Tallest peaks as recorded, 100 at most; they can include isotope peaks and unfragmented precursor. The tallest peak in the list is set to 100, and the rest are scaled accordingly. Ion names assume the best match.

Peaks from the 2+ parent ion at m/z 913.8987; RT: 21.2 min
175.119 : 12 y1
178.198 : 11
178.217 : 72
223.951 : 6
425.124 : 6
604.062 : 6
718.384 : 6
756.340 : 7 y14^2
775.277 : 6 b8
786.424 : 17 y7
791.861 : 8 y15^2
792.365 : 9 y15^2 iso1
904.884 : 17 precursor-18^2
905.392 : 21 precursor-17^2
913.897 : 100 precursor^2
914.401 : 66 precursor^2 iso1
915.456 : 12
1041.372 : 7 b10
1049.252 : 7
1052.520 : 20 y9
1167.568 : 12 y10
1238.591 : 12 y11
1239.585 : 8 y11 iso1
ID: DEAGSEADHEGTHSTKR (confidence 0.90)
Mods: none
Molecular formula: C71H111N25O32
Error: +0.1 ppm
Explained intensity: 72%
Bond coverage: 7 of 16
Neutral mass: 1825.783 Da
Cleavage: one end was not made by the enzyme

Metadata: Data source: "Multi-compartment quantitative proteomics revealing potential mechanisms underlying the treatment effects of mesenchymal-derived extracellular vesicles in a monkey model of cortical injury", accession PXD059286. The sample under study is from Macaca mulatta. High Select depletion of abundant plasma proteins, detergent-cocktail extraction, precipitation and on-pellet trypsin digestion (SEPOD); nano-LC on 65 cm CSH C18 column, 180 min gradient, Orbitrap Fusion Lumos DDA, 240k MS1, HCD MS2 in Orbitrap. The sample: material: depleted plasma; health: cortical injury of primary motor cortex; time: 14 days after injury (before second infusion). Cleavage enzyme: trypsin. Mass spectrometer: Orbitrap Fusion Lumos. Fragmentation method: HCD.